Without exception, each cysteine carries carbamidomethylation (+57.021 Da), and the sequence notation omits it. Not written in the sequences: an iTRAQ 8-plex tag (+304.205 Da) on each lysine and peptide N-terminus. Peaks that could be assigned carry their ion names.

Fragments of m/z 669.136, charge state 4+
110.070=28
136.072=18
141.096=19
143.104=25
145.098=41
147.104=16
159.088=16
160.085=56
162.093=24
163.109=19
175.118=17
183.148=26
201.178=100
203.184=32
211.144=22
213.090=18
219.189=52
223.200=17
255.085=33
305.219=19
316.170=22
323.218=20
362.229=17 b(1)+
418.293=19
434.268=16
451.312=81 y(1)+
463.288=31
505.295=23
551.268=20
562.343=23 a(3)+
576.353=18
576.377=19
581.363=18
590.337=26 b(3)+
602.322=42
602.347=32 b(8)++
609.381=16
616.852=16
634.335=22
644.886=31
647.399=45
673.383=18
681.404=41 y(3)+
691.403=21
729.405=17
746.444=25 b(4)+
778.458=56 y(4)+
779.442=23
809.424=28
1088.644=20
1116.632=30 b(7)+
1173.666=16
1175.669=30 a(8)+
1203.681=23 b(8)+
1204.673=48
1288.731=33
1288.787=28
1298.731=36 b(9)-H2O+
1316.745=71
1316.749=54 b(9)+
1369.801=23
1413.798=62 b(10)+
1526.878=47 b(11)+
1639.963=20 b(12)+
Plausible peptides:
#1 GLDRLQESLPILQQPTEK - secure, 99%
Mods: only the fixed ones; Formula: C104[13C]14H201N31[15N]2O36; Theoretical neutral mass: 2672.5322 Da; Matched intensity: 31%; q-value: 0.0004; Order not shown by the fragments: L2-D3, L5-E7, T16-E17

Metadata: The sample material stems from Mus musculus. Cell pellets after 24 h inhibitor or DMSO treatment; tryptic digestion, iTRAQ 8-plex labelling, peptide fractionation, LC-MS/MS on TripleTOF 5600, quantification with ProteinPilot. Recorded for this sample: material: cultured fibroblast cells; time: 24 h treatment; medium: DMEM with 10% fetal bovine serum; mixed in run: normal NIH-3T3 and Ras-transformed NIH-3T3 cells treated with vehicle (DMSO), geldanamycin, PU-H71 or pochoxime A. Digestion enzyme: trypsin. Instrument used: TripleTOF 5600.